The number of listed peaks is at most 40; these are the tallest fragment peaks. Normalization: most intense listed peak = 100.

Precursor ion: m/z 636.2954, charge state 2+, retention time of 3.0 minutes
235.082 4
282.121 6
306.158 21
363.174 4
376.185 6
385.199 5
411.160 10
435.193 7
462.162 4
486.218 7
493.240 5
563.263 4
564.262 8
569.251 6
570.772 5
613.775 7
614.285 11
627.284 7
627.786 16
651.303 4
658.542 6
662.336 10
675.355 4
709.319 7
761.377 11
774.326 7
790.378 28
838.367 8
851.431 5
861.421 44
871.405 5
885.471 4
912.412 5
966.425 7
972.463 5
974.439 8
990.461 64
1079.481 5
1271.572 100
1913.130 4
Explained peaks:
ion	m/z
y2 +MR	306.158
y4 +QE	563.263
y5 +V	662.336
y6 +Q	790.378
y7 +A	861.421
y8 +E	990.461
y9(2+) +H	564.262
b2 +(cam)-SH	282.121
b3 +E	411.160
b6 +AQV	709.319
b8 +QE	966.425
y8-H2O	972.463
prec-H2O(2+)	627.284
prec-NH3(2+)	627.786
prec	1271.572
Best candidate: (cam)-SHEAQVQEMR
How sure: 80%
Measured neutral mass: 1270.576 Da

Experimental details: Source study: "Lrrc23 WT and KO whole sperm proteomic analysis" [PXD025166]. Organism(s): Mus musculus. Conditions of this sample: material: sperm; genotype: wild type; extract: urea lysate, trypsin digest. Peptides were produced with trypsin as the protease. Instrument = timsTOF Pro.